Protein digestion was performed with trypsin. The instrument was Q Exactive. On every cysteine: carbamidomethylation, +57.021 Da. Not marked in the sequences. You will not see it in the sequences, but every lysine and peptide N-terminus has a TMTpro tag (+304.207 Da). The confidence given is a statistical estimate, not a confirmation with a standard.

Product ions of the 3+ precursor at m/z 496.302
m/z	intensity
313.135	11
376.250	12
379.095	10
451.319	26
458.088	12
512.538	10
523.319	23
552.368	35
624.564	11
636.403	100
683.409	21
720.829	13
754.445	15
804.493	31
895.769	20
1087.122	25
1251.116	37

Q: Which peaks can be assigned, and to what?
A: b3 (636.403), y2 (552.368), b5 (804.493), y1 (451.319), b2 (523.319), y3 (683.409), y4 (754.445), b1 (376.250)

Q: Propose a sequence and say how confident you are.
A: AFLPAMTK
ID confidence: high, 99%

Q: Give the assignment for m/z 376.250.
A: Ion b1 is the peak at m/z 376.250: the first residue (A), charge 1+.

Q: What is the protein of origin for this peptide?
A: Estradiol 17-beta-dehydrogenase 11 (HSD17B11, Q8NBQ5), residues 154 to 161.